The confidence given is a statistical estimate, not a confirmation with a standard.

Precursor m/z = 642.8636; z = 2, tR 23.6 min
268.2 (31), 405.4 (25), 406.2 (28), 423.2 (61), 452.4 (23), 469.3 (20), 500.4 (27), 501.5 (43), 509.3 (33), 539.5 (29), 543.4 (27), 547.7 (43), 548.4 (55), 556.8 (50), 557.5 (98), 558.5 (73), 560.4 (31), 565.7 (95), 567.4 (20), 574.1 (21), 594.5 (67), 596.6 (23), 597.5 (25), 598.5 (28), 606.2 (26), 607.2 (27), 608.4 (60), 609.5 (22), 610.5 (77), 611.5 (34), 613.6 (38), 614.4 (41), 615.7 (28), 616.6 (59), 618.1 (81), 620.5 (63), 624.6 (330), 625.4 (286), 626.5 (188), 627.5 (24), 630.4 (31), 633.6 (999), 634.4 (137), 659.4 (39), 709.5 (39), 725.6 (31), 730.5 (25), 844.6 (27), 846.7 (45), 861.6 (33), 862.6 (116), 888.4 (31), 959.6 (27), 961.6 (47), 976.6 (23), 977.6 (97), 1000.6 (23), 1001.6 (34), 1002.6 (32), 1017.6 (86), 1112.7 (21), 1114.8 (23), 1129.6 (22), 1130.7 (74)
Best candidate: GNK[Label:13C(6)15N(2)]DHVASSLIK[Label:13C(6)15N(2)], 99%
Calculated mass: 1283.7168 Da; Matched intensity: 48%; Backbone bonds with an ion: 9 of 11; Protein's organism: Staphylococcus aureus; Residues the ladder does not order: S8-L10
Interpreted peaks:
- y2, 268.2
- b4-H2O, 405.4
- b4-NH3, 406.2
- b4, 423.2
- b5-NH3, 543.4
- y10^2, 557.5
- b5, 560.4
- y11^2, 614.4
- y6, 626.5
- y6 isotope, 627.5
- p-H2O^2, 633.6
- b6, 659.4
- y7, 725.6
- b7, 730.5
- y8-H2O, 844.6
- y8, 862.6
- y9-H2O, 959.6
- y9, 977.6
- b10-NH3, 1000.6
- b10, 1017.6
- b11-H2O, 1112.7
- b11, 1130.7

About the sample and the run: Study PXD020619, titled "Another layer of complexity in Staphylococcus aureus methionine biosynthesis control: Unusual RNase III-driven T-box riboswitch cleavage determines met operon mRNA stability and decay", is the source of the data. Source species: Staphylococcus aureus subsp. aureus str. Newman. Cleavage enzyme: trypsin. Precursor fragmentation: CID. MS2 resolution: low (0.5 m/z tolerance).